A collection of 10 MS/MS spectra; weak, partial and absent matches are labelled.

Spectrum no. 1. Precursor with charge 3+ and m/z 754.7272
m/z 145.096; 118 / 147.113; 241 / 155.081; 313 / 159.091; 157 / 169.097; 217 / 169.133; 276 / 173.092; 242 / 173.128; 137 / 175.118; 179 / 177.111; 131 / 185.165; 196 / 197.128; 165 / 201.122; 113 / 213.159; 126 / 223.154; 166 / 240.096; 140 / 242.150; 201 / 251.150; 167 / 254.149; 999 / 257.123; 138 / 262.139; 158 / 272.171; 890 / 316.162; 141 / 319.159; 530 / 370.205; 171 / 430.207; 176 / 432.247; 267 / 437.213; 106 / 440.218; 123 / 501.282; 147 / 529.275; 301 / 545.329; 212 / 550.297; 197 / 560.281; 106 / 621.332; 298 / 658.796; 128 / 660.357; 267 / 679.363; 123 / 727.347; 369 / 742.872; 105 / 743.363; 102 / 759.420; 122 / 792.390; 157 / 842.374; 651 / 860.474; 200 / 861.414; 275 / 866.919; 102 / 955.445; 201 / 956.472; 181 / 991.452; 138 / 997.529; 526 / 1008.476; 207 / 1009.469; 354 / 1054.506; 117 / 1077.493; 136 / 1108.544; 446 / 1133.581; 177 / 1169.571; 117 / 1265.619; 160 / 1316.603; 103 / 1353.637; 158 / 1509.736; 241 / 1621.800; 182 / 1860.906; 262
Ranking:
1. ATVLQQLGWMHHTVDLLGDK (0.99)
Source protein: Lysine-specific demethylase 6A (KDM6A, O15550); Location: 243-262; Species: Homo sapiens; Order not shown by the fragments: A1-T2, V3-Q6, L7-W9, M10-H12
Peaks accounted for:
mz,ion
145.096,a2
147.113,y1
155.081,b2-H2O
159.091,imm. W
173.092,b2
254.149,b3-H2O
262.139,y2
319.159,y3
370.205,LQQ internal
432.247,y4
545.329,y5
660.357,y6
743.363,b13-H2O(2+)
759.420,y7
860.474,y8
866.919,y15-NH3(2+)
997.529,b9
1265.619,y11
1621.800,y14
1860.906,y16-NH3

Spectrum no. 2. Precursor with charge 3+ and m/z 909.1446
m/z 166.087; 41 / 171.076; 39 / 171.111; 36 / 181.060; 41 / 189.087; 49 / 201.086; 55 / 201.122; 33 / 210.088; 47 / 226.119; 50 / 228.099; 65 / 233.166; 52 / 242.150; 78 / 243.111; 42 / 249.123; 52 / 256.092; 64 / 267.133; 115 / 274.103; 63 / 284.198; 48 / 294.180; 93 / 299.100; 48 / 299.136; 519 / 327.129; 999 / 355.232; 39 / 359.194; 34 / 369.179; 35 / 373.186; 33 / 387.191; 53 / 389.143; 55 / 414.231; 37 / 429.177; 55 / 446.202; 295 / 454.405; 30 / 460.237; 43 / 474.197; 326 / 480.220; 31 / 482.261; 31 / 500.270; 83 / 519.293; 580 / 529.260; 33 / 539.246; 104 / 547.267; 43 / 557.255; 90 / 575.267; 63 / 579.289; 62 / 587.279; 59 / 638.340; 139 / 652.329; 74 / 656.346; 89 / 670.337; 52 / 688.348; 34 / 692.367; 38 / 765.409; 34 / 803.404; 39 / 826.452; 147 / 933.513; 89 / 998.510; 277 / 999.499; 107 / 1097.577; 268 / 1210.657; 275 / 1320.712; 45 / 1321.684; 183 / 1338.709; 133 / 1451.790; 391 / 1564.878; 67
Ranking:
1. [Gln->pyro-Glu]-QSGAFLSTSEGLILQLVGDAVHPQFK (0.99)
Source protein: Isochorismatase domain-containing protein 2 (ISOC2, Q96AB3); Location: 153-178; Species: Homo sapiens; Order not shown by the fragments: Q1-G3, S7-L12, G18-D19, A20-V21, P23-Q24, F25-K26
Peaks accounted for:
mz,ion
171.076,a2
171.111,GL internal
181.060,b2-H2O
189.087,ST internal
201.122,LS internal
226.119,PQ internal
228.099,a3
242.150,LQ internal
256.092,b3
274.103,SEG internal
284.198,GLI internal
294.180,y2
299.136,a4
327.129,b4
355.232,ILQ internal
373.186,PQF internal
446.202,a5
474.197,b5
519.293,y4
587.279,b6
656.346,y5
826.452,y7
998.510,y9
1097.577,y10
1210.657,y11
1320.712,y12-H2O
1321.684,y12-NH3
1338.709,y12
1451.790,y13
1564.878,y14

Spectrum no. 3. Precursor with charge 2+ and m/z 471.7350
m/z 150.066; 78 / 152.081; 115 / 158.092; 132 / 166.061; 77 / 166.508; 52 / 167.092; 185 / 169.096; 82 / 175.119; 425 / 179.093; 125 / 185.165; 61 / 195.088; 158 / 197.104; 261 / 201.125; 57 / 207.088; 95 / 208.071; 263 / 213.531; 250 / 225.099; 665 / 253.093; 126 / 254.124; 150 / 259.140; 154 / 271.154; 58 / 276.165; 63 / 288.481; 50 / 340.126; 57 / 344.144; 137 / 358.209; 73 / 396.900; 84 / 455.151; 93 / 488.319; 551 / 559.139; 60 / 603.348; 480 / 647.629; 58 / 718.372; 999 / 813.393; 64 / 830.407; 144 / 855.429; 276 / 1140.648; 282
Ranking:
1. SHDDIVTR (0.99)
Source protein: Histone acetyltransferase KAT5 (KAT5, Q92993); Location: 221-228; Species: Homo sapiens; Order not shown by the fragments: I5-V6
Peaks accounted for:
mz,ion
158.092,y1-NH3
175.119,y1
197.104,a2
201.125,VT internal
207.088,b2-H2O
225.099,b2
253.093,HD internal
259.140,y2-NH3
276.165,y2
340.126,b3
344.144,DDI internal
358.209,y3-NH3
455.151,b4
488.319,y4
603.348,y5
718.372,y6
855.429,y7

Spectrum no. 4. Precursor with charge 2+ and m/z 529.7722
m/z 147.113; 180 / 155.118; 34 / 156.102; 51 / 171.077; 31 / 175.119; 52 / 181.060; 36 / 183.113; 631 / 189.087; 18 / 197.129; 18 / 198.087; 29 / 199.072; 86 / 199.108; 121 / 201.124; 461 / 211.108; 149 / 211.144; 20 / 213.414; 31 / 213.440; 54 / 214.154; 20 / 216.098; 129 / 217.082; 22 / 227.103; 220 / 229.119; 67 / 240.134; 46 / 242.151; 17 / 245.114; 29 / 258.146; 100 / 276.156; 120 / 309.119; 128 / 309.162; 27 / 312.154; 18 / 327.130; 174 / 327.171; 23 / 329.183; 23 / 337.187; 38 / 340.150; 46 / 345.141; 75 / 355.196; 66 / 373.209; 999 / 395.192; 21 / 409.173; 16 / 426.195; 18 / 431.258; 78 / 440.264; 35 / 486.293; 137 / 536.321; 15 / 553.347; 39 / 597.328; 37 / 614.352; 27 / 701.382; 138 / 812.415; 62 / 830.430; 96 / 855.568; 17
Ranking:
1. EVESQLPEK (0.99)
Source protein: SWI/SNF-related matrix-associated actin-dependent regulator of chromatin subfamily A member 2 (SMARCA2, P51531); Location: 953-961; Species: Homo sapiens; Order not shown by the fragments: E1-V2
Peaks accounted for:
mz,ion
147.113,y1
189.087,ES-CO internal
198.087,SQ-H2O internal
199.072,ES-H2O internal
199.108,PE-CO internal
201.124,a2
211.108,b2-H2O
211.144,LP internal
214.154,QL-CO internal
216.098,SQ internal
217.082,ES internal
227.103,PE internal
229.119,b2
242.151,QL internal
258.146,y2-H2O
276.156,y2
327.130,ESQ-H2O internal
329.183,SQL internal
340.150,b3-H2O
345.141,ESQ internal
355.196,y3-H2O
373.209,y3
486.293,y4
597.328,y5-NH3
614.352,y5
701.382,y6
812.415,y7-H2O
830.430,y7

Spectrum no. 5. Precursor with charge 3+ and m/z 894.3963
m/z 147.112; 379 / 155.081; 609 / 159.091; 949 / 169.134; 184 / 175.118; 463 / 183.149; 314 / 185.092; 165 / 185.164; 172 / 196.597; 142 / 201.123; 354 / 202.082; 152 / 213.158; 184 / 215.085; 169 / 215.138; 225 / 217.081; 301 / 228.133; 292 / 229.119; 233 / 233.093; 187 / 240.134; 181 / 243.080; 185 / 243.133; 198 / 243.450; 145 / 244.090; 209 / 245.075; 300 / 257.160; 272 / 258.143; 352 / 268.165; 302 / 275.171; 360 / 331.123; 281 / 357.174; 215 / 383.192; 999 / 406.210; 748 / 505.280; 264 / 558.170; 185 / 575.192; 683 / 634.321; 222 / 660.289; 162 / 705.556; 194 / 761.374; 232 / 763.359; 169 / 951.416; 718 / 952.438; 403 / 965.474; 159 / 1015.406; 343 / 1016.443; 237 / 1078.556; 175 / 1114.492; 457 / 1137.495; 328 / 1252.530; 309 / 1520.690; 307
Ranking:
1. DESNEIEMTIPGLDWGMEEVMQK (0.99)
Source protein: pre-mRNA 3' end processing protein WDR33 (WDR33, Q9C0J8); Location: 462-484; Species: Homo sapiens; Order not shown by the fragments: D1-E2, S3-E5, I6-L13, G16-M17
Peaks accounted for:
mz,ion
147.112,y1
159.091,imm. W
217.081,a2
245.075,b2
257.160,y2-H2O
258.143,y2-NH3
268.165,IPG internal
275.171,y2
331.123,ESN internal
357.174,NEI internal
383.192,PGLD internal
406.210,y3
505.280,y4
558.170,b5-NH3
575.192,b5
634.321,y5
763.359,y6
951.416,y8
1137.495,y9
1252.530,y10

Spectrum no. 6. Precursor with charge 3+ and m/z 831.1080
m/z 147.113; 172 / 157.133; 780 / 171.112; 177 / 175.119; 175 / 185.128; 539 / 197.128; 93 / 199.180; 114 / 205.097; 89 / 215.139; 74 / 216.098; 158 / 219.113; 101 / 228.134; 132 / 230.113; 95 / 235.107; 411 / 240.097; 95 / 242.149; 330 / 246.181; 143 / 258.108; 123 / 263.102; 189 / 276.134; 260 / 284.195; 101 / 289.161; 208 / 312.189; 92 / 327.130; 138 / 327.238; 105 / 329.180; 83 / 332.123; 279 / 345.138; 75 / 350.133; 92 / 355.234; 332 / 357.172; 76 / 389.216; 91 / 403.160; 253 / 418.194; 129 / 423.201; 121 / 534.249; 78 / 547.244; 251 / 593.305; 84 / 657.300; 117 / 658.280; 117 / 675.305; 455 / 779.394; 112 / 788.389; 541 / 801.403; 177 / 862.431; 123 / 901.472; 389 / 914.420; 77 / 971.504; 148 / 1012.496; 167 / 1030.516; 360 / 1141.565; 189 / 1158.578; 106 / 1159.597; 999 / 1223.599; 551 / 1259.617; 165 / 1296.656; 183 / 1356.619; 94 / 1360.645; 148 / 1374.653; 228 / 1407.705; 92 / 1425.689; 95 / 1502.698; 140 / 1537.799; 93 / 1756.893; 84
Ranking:
1. AIIGLGFAFIQHPSLM[Oxidation]FEQEVK (0.90)
Source protein: Nipped-B-like protein (NIPBL, Q6KC79); Location: 2192-2213; Species: Homo sapiens; Order not shown by the fragments: A1-I2, I3-G4, G6-F9, I10-Q11, P13-M16, F17-E20
Peaks accounted for:
mz,ion
147.113,y1
157.133,a2
185.128,b2
228.134,GLG internal
246.181,y2
276.134,GFA internal
284.195,IIG internal
327.238,a4
355.234,b4
389.216,FIQ internal
423.201,GFAF internal
779.394,y6
801.403,y13(2+)
862.431,y7-CH4SO
1012.496,y17(2+)
1159.597,y10-CH4SO
1223.599,y10
1296.656,y11-CH4SO
1360.645,y11
1537.799,y13-CH4SO

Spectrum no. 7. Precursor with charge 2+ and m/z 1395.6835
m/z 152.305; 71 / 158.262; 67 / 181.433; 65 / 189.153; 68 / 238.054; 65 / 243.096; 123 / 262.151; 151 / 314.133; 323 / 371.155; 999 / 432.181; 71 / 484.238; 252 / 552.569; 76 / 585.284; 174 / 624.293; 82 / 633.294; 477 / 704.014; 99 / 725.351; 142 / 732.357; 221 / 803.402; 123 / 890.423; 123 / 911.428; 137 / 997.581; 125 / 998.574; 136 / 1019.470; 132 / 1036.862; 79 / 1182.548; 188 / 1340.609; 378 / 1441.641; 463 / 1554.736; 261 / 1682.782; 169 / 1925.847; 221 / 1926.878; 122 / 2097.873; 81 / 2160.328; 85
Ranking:
1. LQSGTHC[+71.0371]LWTDQLLQGSEKGFQSR (0.60)
2. other (0.40)
Peaks accounted for:
mz,ion
262.151,y2
911.428,b8
1441.641,b12
1554.736,b13

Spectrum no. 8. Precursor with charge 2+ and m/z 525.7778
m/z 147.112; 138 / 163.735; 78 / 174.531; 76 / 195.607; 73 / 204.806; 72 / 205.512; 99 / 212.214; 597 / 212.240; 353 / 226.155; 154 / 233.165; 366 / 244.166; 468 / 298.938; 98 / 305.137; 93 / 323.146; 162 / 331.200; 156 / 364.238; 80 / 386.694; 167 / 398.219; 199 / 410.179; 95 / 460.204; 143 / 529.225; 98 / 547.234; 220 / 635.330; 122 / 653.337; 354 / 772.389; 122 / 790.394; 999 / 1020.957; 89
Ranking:
1. FIHGQHSPK (0.99)
Source protein: Mediator of RNA polymerase II transcription subunit 23 (MED23, Q9ULK4); Location: 66-74; Species: Homo sapiens; Order not shown by the fragments: F1-I2, G4-H6
Peaks accounted for:
mz,ion
147.112,y1
226.155,y2-H2O
233.165,a2
244.166,y2
323.146,HGQ internal
331.200,y3
386.694,y7-H2O(2+)
398.219,b3
410.179,GQHS internal
460.204,HGQH internal
635.330,y6-H2O
653.337,y6
772.389,y7-H2O
790.394,y7

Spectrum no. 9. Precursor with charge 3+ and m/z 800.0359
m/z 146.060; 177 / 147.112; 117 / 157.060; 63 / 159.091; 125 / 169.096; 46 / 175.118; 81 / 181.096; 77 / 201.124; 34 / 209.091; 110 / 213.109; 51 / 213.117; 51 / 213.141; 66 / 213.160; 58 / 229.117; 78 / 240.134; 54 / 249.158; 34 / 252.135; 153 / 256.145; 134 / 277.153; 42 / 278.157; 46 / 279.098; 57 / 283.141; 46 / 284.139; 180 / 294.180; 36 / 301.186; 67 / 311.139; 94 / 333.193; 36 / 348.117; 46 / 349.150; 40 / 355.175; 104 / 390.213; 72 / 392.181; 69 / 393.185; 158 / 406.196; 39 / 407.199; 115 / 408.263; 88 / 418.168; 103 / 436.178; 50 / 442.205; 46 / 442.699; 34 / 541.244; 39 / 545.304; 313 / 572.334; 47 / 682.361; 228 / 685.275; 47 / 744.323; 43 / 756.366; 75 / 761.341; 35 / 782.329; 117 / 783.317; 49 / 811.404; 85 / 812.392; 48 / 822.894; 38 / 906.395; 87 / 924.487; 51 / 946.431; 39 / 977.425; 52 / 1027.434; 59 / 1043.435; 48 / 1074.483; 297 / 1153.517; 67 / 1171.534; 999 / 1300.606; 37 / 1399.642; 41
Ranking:
1. EPASSPWASGEKPPAGSEQDGWK (0.90)
Source protein: Death-inducer obliterator 1 (DIDO1, Q9BTC0); Location: 1613-1635; Species: Homo sapiens; Order not shown by the fragments: E1-K12, G16-D20
Peaks accounted for:
mz,ion
147.112,y1
159.091,imm. W
209.091,b2-H2O
333.193,y2
355.175,PWA internal
390.213,y3
442.205,SPWA internal
744.323,y6-H2O
906.395,y8
977.425,y9
1074.483,y10
1153.517,y11-H2O
1171.534,y11

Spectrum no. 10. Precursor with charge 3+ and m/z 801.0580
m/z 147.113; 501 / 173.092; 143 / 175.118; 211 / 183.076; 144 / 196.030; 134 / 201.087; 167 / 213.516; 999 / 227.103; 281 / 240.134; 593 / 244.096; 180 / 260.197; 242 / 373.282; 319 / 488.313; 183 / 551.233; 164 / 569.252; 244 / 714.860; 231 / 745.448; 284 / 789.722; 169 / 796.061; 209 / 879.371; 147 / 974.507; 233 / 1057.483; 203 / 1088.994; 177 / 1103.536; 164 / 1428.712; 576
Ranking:
1. EAEKEEEKPEVENDKEDLLK (0.90)
Source protein: Nuclear receptor corepressor 2 (NCOR2, Q9Y618); Location: 528-547; Species: Homo sapiens; Order not shown by the fragments: E1-A2, E3-K8, P9-E12, N13-D14, K15-E16
Peaks accounted for:
mz,ion
147.113,y1
173.092,a2
183.076,b2-H2O
201.087,b2
227.103,PE internal
260.197,y2
373.282,y3
488.313,y4
569.252,b5-H2O
714.860,y12(2+)
745.448,y6
974.507,y8
1428.712,y12

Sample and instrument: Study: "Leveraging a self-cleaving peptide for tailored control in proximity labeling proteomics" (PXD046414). The sample comes from Homo sapiens. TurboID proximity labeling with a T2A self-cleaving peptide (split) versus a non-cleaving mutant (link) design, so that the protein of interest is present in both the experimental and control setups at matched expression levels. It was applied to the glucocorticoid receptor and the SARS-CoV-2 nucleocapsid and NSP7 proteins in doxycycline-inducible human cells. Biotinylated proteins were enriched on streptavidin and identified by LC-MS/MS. Proteins were digested with trypsin. The instrument used was Q Exactive HF. Fragment peaks have been charge-reduced to 1+ wherever their charge could be determined.